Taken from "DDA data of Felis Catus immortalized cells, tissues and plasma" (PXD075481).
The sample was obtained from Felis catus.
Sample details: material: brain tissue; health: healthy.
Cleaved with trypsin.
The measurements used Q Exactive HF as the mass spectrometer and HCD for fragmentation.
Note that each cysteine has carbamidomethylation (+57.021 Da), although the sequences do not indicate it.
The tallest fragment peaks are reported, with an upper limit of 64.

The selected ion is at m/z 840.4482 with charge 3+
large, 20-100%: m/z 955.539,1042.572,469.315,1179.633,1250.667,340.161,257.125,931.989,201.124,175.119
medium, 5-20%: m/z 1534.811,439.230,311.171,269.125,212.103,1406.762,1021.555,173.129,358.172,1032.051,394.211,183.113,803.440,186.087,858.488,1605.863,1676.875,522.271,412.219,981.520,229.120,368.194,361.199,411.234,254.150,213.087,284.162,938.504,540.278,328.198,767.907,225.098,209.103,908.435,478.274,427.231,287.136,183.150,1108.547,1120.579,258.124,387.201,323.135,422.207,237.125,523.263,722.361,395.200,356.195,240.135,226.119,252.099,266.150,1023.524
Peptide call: AGQTVTVWAAGAGVAHSPPSTLVWR
Estimated probability: 99%
Molecular formula: C114H175N33O32; Error: +5.8 ppm; Intensity explained: 69%; Bonds covered: 16 of 24; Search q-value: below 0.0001; From protein: Lamin B2 (LMNB2, A0ABI7YKX7); Position in protein: 608-632; Species: Felis catus; Observed mass: 2518.323 Da
Peaks accounted for:
173.129 TV-CO internal
175.119 y1
183.113 TV-H2O internal
186.087 GQ internal
201.124 TV internal
209.103 AH internal
225.098 HS internal
257.125 b3
258.124 WA internal
269.125 GQT-H2O internal
287.136 GQT internal
340.161 b4-H2O
358.172 b4
361.199 y2
387.201 TVW internal
439.230 b5-H2O
478.274 y8(2+)
540.278 b6-H2O
767.907 y15(2+)
803.440 y16(2+)
858.488 y7
931.989 y18(2+)
938.504 y8-NH3
955.539 y8
981.520 y19(2+)
1023.524 y20-NH3(2+)
1032.051 y20(2+)
1042.572 y9
1179.633 y10
1250.667 y11
1406.762 y13
1534.811 y15
1605.863 y16
1676.875 y17